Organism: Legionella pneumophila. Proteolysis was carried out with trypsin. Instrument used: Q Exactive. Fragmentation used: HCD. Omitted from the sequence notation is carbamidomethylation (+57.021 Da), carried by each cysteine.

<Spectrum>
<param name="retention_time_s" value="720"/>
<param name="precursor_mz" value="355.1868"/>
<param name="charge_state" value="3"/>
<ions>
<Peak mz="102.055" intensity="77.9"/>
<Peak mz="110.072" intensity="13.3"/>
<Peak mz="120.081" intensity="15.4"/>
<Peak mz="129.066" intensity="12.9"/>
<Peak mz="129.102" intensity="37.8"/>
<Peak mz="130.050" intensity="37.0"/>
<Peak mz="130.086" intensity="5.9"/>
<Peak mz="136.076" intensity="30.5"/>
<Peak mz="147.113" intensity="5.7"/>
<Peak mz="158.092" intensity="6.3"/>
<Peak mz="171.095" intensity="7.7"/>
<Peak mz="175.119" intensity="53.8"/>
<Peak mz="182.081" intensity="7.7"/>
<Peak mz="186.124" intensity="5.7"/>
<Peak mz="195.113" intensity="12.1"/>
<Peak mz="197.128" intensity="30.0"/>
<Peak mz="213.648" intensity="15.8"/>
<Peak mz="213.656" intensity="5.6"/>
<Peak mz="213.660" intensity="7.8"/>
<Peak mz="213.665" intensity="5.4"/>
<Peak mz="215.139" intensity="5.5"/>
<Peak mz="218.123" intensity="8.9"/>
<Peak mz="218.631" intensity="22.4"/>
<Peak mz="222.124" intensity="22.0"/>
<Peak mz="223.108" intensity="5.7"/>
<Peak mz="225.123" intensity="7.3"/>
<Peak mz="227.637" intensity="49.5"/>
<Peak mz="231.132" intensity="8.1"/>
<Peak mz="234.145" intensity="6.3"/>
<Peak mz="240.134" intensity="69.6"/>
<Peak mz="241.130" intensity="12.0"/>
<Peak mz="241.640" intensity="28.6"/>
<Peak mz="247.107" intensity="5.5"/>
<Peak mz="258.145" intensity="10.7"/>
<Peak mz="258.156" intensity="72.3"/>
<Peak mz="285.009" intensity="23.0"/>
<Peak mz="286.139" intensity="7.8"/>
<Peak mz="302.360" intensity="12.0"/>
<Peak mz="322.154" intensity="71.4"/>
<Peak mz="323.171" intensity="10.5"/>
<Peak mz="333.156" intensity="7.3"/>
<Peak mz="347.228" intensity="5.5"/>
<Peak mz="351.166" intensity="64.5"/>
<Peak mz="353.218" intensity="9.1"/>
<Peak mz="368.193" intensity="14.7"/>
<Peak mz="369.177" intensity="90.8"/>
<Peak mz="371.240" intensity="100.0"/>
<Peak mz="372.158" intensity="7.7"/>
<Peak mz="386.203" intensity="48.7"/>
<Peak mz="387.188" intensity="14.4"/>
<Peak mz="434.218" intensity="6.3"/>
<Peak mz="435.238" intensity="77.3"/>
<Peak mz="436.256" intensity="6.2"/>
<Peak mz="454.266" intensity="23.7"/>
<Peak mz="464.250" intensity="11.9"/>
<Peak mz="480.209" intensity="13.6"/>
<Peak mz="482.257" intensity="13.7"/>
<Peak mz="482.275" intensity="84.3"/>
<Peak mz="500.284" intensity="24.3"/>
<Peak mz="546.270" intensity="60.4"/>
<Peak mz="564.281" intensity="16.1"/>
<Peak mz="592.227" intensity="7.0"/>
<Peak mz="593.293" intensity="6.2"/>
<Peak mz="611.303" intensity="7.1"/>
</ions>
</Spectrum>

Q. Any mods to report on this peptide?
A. Yes, this peptide carries oxidation on M7.

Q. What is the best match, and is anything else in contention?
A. EKEIELM(ox)R, probability 0.99

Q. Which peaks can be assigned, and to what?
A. 102.055 a1+, 158.092 y1-NH3+, 175.119 y1+, 186.124 y3-CH4SO++, 218.123 y3++, 240.134 b2-H2O+, 258.145 b2+, 258.156 y2-CH4SO+, 322.154 y2+, 369.177 b3-H2O+, 371.240 y3-CH4SO+, 387.188 b3+, 435.238 y3+, 482.257 b4-H2O+, 500.284 y4-CH4SO+, 546.270 y4-H2O+, 564.281 y4+, 611.303 b5-H2O+

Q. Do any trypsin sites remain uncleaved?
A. It contains 1, located after K2.

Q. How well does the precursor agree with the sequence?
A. The calculated value is m/z 355.1866, and the resulting error is +0.6 ppm.